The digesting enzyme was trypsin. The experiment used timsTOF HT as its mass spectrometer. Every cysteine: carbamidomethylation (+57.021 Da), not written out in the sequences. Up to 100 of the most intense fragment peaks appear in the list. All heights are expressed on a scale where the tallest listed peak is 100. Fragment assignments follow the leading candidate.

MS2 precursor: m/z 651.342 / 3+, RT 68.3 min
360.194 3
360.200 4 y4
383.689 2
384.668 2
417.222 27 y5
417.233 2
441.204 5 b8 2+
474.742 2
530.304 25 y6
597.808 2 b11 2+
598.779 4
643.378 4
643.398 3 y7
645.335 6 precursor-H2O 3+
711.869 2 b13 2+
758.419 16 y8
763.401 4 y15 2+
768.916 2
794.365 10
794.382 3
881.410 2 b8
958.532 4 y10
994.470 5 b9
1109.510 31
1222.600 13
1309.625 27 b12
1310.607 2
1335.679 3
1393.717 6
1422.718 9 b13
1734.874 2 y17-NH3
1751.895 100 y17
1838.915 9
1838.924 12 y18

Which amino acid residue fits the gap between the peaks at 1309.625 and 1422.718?
A gap of 113.093 fits leucine or isoleucine (L/I), residue mass 113.084.

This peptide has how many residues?
Residue count: 19.

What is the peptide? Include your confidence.
LSPETSHELSIDLIGAGGR
Probability: 99%

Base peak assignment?
The peak at m/z 1751.895 belongs to y17, i.e. the last 17 residues (PETSHELSIDLIGAGGR), charge 1+.

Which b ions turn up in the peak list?
b8, b9, b11, b12 and b13.

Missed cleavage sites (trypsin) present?
Zero missed sites.